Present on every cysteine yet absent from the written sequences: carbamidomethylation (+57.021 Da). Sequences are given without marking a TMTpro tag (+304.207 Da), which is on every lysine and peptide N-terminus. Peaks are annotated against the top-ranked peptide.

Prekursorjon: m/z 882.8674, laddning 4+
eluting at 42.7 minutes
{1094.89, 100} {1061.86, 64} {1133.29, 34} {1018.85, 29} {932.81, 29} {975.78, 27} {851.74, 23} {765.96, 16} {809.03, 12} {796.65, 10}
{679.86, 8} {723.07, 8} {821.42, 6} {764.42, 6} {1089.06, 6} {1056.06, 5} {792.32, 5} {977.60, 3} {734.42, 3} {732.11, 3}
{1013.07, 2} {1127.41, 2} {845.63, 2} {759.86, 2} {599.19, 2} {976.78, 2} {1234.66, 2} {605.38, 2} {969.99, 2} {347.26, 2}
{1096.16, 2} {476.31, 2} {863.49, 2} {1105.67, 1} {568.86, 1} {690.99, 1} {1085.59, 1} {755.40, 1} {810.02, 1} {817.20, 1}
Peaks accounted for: 734.42 is y6, 977.60 is y8 +NE, 1234.66 is y10 +EQ, 792.32 is b4, 679.86 is b14+++, 723.07 is b15+++ +E, 765.96 is b16+++ +E, 809.03 is b17+++ +E, 851.74 is b18+++ +Q, 932.81 is b20+++ +NE, 975.78 is b21+++ +E, 1061.86 is b23+++ +EE, 1094.89 is b24+++ +V, 1018.85 is b22+++ or b14++
Peptide: SRDEDNDEDEERLEEEEQNEEEEVDN (confidence 99%)
Mods: only the fixed ones | Calculated monoisotopic mass: 3527.4376 Da | Precursor mass error: +0.8 ppm | Backbone bonds with an ion: 10 of 25 | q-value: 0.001 | Species: Homo sapiens | Residues whose order the peaks leave open: S1-E4, D5-E14, N19-E20, D25-N26

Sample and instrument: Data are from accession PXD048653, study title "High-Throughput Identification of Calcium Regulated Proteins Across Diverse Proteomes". Origin (species): Homo sapiens. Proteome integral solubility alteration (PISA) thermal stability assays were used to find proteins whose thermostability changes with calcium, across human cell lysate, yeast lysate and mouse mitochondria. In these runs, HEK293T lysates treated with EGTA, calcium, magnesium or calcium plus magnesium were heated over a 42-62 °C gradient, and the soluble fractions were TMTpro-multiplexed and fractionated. Recorded for this sample: strain: HEK293T; material: cell lysate, soluble fraction after heating; treatment: thermal gradient 42-62 °C (PISA). Proteins were digested with trypsin. Acquisition: CID on Orbitrap Eclipse. Expect fragment mass errors of up to 0.5 m/z.